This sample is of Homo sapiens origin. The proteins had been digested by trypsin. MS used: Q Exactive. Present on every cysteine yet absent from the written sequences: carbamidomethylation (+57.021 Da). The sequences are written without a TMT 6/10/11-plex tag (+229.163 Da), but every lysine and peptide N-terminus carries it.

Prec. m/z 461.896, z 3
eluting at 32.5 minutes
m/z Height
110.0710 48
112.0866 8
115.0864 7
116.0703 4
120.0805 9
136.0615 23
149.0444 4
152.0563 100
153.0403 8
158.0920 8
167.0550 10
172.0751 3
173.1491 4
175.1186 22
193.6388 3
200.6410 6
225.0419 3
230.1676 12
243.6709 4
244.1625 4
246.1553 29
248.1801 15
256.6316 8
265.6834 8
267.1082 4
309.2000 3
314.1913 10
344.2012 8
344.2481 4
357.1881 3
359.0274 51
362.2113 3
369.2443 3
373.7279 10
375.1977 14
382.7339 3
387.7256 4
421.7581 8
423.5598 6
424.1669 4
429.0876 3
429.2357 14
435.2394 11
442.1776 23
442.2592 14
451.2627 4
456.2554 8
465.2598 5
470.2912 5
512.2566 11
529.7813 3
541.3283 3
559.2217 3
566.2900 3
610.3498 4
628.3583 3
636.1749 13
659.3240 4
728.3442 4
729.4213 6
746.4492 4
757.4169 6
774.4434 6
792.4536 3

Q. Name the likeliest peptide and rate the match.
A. RTAS[Phospho]FHEAR (0.99)

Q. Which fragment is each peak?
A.
* 110.0710 = imm H
* 112.0866 = imm R-NH3
* 120.0805 = imm F
* 158.0920 = y1-NH3
* 175.1186 = y1
* 193.6388 = b1++
* 230.1676 = cleaved tag
* 244.1625 = b2++
* 246.1553 = y2
* 256.6316 = y4++
* 314.1913 = b4-H3PO4++
* 357.1881 = y3-H2O
* 375.1977 = y3
* 387.7256 = b5-H3PO4++
* 429.2357 = p-H3PO4+++
* 456.2554 = b6-H3PO4++
* 470.2912 = b2-NH3
* 512.2566 = y4
* 541.3283 = b3-NH3
* 659.3240 = y5
* 728.3442 = y6-H3PO4
* 774.4434 = b5-H3PO4

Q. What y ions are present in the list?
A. y1, y2, y3, y4 and y5.